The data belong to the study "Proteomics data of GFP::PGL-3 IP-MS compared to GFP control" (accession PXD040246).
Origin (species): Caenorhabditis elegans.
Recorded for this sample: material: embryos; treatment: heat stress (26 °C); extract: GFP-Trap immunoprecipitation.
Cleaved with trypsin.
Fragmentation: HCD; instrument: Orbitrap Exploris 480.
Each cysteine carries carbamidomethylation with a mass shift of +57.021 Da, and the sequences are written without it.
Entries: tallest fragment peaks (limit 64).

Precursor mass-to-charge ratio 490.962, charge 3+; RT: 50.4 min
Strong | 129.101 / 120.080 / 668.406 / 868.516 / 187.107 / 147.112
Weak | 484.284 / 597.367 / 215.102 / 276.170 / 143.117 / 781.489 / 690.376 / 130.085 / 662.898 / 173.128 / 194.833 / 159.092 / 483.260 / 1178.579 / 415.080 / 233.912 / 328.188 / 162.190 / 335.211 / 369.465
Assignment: FKDVLSLALHSLK [0.99]
PTMs: none
Chemical formula: C69H115N17O18
Theoretical neutral mass: 1469.8606 Da
Cleavages seen: 7 of 12
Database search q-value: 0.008
Species: Caenorhabditis elegans
Measured neutral mass: 1469.864 Da
Order taken from the database: F1-K2, D3-L5, H10-L12
Marked peaks: 147.112 y1; 484.284 y4; 597.367 y5; 668.406 y6; 781.489 y7; 868.516 y8; 276.170 b2; 690.376 b6; 129.101 y1-H2O; 130.085 y1-NH3; 187.107 int. DV-CO; 215.102 int. DV; 120.080 imm(F)